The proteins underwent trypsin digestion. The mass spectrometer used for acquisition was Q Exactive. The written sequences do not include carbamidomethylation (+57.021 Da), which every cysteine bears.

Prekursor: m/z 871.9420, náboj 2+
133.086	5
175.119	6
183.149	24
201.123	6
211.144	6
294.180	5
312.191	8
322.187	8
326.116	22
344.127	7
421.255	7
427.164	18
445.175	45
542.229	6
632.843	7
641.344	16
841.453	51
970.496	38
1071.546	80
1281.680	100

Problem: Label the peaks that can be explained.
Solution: 175.119 -> y1, 183.149 -> int(PL-CO), 201.123 -> int(TV), 211.144 -> int(PL), 294.180 -> int(TPL-H2O), 312.191 -> int(TPL), 322.187 -> y2, 421.255 -> y3, 641.344 -> y11++, 841.453 -> y7, 970.496 -> y8, 1071.546 -> y9, 1281.680 -> y11

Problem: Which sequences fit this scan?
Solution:
  CTVTPLTEGSLYVFR - 99%

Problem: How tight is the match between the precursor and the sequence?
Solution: Theory gives m/z 871.9427; the error is then -0.8 ppm.

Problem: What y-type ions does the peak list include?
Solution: y1, y2, y3, y7, y8, y9 and y11.

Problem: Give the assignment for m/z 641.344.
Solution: The peak at m/z 641.344 comes from y11++, that is, the last 11 residues (PLTEGSLYVFR), charge 2+.

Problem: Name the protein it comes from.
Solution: Titin (Ttn, A2ASS6), residues 15931 to 15945.